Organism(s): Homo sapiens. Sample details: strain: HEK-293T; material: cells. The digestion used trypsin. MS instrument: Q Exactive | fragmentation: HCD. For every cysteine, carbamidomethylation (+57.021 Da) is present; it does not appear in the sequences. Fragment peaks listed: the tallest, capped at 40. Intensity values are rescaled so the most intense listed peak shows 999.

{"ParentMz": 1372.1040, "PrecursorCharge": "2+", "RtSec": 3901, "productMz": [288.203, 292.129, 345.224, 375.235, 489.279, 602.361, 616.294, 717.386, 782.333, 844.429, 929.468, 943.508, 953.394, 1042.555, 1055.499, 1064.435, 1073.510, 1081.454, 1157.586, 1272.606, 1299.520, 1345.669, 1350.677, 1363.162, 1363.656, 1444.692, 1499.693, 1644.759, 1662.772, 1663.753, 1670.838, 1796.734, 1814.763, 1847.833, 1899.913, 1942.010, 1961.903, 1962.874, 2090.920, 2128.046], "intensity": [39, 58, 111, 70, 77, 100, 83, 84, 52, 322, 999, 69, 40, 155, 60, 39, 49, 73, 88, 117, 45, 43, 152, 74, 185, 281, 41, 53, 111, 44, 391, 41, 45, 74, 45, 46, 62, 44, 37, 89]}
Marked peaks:
y2: 288.203
b3: 292.129
y3: 375.235
y4: 489.279
y5: 602.361
y6: 717.386
b7: 782.333
y8: 929.468
b9: 953.394
y9: 1042.555
b10-NH3: 1064.435
b10: 1081.454
y10: 1157.586
y11: 1272.606
b11: 1299.520
y13: 1444.692
y14-H2O: 1644.759
y14: 1662.772
b16-H2O: 1796.734
b16: 1814.763
y16: 1847.833
y17: 1961.903
y18: 2090.920
Sequences that fit:
  AGYVDFENGQW[Dioxidation]ATDDIPDDLNSIR | fairly high
Formula: C118H171N31O45
Precursor mass error: -4.0 ppm
Bonds covered: 16 of 23
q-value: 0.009
From protein: Double-stranded RNA-specific adenosine deaminase (ADAR, P55265)
Organism: Homo sapiens
Order taken from the database: A1-Y3, V4-F6, A12-T13, P17-D18, I23-R24